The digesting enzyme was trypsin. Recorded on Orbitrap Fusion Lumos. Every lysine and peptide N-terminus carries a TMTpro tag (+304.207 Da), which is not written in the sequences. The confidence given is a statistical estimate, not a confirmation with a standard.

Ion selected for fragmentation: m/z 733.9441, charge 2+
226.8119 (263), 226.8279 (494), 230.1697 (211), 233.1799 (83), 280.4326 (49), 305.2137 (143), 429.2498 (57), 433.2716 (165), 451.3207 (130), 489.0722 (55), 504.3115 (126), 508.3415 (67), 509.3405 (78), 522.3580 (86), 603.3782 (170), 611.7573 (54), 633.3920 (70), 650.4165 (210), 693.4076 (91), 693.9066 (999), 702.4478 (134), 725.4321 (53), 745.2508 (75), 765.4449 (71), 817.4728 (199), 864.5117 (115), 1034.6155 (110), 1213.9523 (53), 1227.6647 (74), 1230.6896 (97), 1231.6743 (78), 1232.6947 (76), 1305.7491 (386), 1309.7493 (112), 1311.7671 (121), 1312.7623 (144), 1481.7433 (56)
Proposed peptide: QAVVDQAK
How sure: 0.99
Modified residues: only the fixed ones; Theoretical neutral mass: 1465.8750 Da; Mass error: -0.9 ppm; Share of listed intensity explained: 32%; Bonds covered: 7 of 7; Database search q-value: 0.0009; Precursor neutral mass: 1465.874 Da
Ion assignments: y(1) at 451.32 | y(2) at 522.36 | y(3) at 650.42 | y(4) at 765.44 | y(5) at 864.51 | y(7) at 1034.62 | b(1) at 433.27 | b(2) at 504.31 | b(3) at 603.38 | b(4) at 702.45 | b(5) at 817.47 | y(3)-NH3 at 633.39 | prec-NH3^2+ at 725.43 | tag ion at 305.21